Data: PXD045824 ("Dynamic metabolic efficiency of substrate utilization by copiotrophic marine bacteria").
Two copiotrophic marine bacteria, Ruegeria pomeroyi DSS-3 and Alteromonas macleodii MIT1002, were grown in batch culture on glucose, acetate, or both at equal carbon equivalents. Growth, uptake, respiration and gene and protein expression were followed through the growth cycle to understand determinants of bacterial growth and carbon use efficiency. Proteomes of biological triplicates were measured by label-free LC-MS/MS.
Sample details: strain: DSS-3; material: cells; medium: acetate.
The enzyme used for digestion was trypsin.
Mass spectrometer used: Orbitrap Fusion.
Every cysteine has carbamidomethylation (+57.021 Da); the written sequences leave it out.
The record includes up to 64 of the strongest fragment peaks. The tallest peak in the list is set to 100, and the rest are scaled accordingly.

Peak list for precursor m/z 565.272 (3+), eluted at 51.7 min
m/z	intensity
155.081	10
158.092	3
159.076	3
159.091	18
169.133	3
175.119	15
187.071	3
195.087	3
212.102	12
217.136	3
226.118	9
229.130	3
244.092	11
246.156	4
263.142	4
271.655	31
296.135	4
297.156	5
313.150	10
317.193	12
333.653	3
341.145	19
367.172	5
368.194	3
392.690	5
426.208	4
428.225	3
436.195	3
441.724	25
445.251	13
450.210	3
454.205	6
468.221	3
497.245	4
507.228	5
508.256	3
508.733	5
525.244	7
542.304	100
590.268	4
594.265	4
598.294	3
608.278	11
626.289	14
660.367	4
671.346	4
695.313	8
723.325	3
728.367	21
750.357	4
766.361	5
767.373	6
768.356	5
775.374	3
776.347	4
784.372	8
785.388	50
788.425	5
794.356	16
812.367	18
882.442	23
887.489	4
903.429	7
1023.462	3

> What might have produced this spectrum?
GTTGHATWPGGEPQAAR (prob. 99%)

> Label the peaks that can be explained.
internal-PG = 155.081; y1-NH3 = 158.092; b2 = 159.076; Imm-W = 159.091; y1 = 175.119; internal-GE = 187.071; internal-GH = 195.087; internal-PGG = 212.102; internal-PQ = 226.118; y2-NH3 = 229.130; internal-GGE = 244.092; y2 = 246.156; y5-NH3++ = 263.142; y5++ = 271.655; internal-TGH = 296.135; internal-PQA = 297.156; y3 = 317.193; internal-PGGE = 341.145; internal-TGHA = 367.172; internal-PQAA = 368.194; a5 = 426.208; y4-NH3 = 428.225; b5-H2O = 436.195; y9++ = 441.724; y4 = 445.251; b5 = 454.205; a6 = 497.245; b6-H2O = 507.228; b6 = 525.244; y5 = 542.304; a7 = 598.294; b7-H2O = 608.278; b7 = 626.289; y6 = 671.346; y7 = 728.367; y8-H2O = 767.373; a8 = 784.372; y8 = 785.388; b8-H2O = 794.356; b8 = 812.367; y9 = 882.442; b11 = 1023.462

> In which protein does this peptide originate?
Acetolactate synthase, catabolic, putative (SPO2885, Q5LPG3, Ruegeria pomeroyi), residues 331 to 347.

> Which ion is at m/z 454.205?
For m/z 454.205, the assignment is b5: the first 5 residues (GTTGH), charge 1+.

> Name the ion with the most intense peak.
The ion y5 accounts for m/z 542.304: the last 5 residues (PQAAR), charge 1+.

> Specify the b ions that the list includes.
b2, b5, b6, b7, b8 and b11.